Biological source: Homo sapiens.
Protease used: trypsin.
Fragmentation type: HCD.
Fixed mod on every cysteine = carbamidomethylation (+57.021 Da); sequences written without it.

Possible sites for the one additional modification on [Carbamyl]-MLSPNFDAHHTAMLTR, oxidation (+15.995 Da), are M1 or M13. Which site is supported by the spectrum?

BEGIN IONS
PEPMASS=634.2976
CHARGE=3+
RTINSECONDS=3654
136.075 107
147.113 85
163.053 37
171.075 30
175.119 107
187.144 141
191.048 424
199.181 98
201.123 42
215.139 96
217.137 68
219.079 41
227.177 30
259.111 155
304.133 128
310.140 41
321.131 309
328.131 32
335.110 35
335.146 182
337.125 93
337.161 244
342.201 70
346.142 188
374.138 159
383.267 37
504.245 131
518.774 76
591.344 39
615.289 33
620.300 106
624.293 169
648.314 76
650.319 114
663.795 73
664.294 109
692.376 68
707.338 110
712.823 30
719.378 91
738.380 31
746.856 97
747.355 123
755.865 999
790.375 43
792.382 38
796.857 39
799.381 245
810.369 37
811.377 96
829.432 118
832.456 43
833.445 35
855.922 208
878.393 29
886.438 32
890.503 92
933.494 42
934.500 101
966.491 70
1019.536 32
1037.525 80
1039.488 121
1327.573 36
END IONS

What is seen for b1 at 191.048, y13 2+ at 755.865 and y14 2+ at 799.381 fits M1 and does not fit M13. Position of the modification: M1. Written out: [Carbamyl]-M[Oxidation]LSPNFDAHHTAMLTR.

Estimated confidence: 0.99
Peak identities: 163.053 -> a1; 175.119 -> y1; 187.144 -> int(LT-CO); 191.048 -> b1; 201.123 -> int(LS); 215.139 -> int(LT); 304.133 -> b2; 504.245 -> y13 3+; 650.319 -> y11 2+; 692.376 -> y6; 707.338 -> y12 2+; 746.856 -> y13-H2O 2+; 747.355 -> y13-NH3 2+; 755.865 -> y13 2+; 790.375 -> y14-H2O 2+; 799.381 -> y14 2+; 829.432 -> y7; 855.922 -> y15 2+; 966.491 -> y8; 1037.525 -> y9